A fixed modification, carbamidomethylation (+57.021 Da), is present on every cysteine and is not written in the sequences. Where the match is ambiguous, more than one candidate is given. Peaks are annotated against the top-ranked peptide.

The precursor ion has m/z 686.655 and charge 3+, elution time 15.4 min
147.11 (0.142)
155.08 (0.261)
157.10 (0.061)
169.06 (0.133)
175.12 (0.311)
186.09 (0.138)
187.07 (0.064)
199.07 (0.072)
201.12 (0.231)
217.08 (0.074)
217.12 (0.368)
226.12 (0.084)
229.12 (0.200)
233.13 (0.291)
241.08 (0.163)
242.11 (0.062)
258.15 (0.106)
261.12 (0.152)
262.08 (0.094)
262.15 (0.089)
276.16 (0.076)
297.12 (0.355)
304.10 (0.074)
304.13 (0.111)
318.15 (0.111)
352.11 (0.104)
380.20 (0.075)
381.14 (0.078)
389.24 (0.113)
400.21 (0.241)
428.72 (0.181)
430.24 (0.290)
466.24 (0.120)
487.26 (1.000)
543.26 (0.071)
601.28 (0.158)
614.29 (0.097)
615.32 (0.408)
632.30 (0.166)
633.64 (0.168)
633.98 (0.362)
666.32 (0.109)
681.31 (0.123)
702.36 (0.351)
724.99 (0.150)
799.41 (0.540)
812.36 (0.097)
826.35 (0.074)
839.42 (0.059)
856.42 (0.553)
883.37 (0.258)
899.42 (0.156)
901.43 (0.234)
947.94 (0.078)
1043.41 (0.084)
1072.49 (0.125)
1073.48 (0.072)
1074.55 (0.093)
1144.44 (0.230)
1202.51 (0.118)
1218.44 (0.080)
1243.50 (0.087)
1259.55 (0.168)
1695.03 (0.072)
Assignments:
ion	m/z
y1 +R	175.12
y2 +S	262.15
y4 +PA	430.24
y5 +G	487.26
y6 +Q	615.32
y7 +S	702.36
y8 +P	799.41
y8(2+)	400.21
y9 +G	856.42
y9(2+)	428.72
y18(2+)	899.42
y19(3+) +P	632.30
b2 +YP	261.12
b3 +G	318.15
b5 +PQ	543.26
b6 +A	614.29
b12	1259.55
a2	233.13
internal-PG	155.08
internal-EG-H2O	169.06
internal-QG	186.09
internal-EG	187.07
internal-SE-H2O	199.07
internal-SE	217.08
internal-PQ	226.12
internal-GPS	242.11
internal-KE	258.15
internal-PGPQ	380.20
Possible sequences:
#1 YPGPQAKEDSEGPSQGPASR	99%
PTMs: none; Theoretical neutral mass: 2056.9450 Da; Intensity explained: 55%; Cleavages seen: 13 of 19

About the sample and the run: The sample was taken from Bos taurus. The sample: material: anterior pituitary; treatment: high plane of nutrition; time: 21 weeks of age. Digestion protease: trypsin. Instrument: Q Exactive HF, HCD.